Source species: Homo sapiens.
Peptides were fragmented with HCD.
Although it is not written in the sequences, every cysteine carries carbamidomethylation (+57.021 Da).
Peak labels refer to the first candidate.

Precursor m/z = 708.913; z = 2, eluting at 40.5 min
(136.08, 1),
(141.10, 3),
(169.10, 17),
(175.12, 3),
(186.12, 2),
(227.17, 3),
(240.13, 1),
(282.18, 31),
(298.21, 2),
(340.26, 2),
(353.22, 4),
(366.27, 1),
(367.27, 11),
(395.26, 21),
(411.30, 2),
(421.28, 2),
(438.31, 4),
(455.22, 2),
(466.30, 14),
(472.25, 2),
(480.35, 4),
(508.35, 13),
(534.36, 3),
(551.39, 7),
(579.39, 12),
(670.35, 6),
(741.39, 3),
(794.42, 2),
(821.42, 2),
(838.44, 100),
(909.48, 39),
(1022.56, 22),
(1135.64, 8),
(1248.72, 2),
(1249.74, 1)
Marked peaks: a2 141.10; b2 169.10; y1 175.12; LL internal 227.17; APA internal 240.13; b3 282.18; ALL internal 298.21; LLL internal 340.26; LAPA internal 353.22; a4 367.27; b4 395.26; ALLL internal 411.30; y4-NH3 455.22; y4 472.25; a5 480.35; b5 508.35; a6 551.39; b6 579.39; y6 670.35; y7 741.39; y8-NH3 821.42; y8 838.44; y9 909.48; y10 1022.56; y11 1135.64; y12 1248.72
Assignment: PALLLAPAPTPAER
Conf.: 99%
PTMs: none; Source protein: Zinc finger protein 219 (ZNF219, Q9P2Y4); Position in protein: 359-372; Species: Homo sapiens; Precursor neutral mass: 1415.811 Da; Order not shown by the fragments: P1-A2, P9-T10, P11-E13